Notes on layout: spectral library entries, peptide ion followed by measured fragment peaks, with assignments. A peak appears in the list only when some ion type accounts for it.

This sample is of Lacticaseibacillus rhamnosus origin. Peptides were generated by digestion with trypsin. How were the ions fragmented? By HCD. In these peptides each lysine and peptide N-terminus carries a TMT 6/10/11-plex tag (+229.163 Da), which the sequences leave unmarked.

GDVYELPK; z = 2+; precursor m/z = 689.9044
230.170,"70" [intact tag]
376.275,"21" [y1]
402.219,"64" [b2]
473.289,"8" [a3]
473.329,"100" [y2]
501.286,"21" [b3]
586.412,"25" [y3]
636.359,"7" [a4]
664.352,"17" [b4]
680.895,"14" [parent-18(2+)]
715.454,"11" [y4]
765.398,"12" [a5]
793.393,"63" [b5]
878.523,"23" [y5]
906.477,"64" [b6]
977.584,"21" [y6]
Estimated confidence: secure, 99%

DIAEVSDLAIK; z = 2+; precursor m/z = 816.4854
230.170,"71" [intact tag]
345.197,"54" [b1]
376.276,"100" [y1]
430.288,"24" [a2]
458.282,"44" [b2]
489.360,"51" [y2]
529.318,"38" [b3]
560.397,"43" [y3]
658.360,"77" [b4]
673.481,"64" [y4]
757.432,"50" [b5]
807.481,"25" [parent-18(2+)]
875.537,"50" [y6]
959.489,"81" [b7]
974.612,"39" [y7]
1072.578,"32" [b8]
1103.650,"19" [y8]
1143.608,"44" [b9]
1174.689,"44" [y9]
1256.692,"34" [b10]
Estimated confidence: secure, 99%

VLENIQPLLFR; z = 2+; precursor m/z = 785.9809
158.092,"8" [y1-17]
175.119,"60" [y1]
183.149,"13" [int(PL-28)]
211.144,"19" [int(PL)]
230.170,"100" [intact tag]
301.244,"55" [a1]
305.161,"13" [y2-17]
322.187,"11" [y2]
324.228,"10" [int(PLL)]
329.239,"91" [b1]
418.245,"10" [y3-17]
442.323,"35" [b2]
571.367,"34" [b3]
628.383,"12" [y5-17]
645.409,"29" [y5]
685.408,"57" [b4]
773.469,"15" [y6]
776.975,"9" [parent-18(2+)]
777.470,"26" [parent-17(2+)]
798.493,"38" [b5]
886.554,"13" [y7]
926.551,"71" [b6]
1000.594,"37" [y8]
1129.637,"30" [y9]
1136.688,"10" [b8]
1242.722,"71" [y10]
Estimated confidence: secure, 99%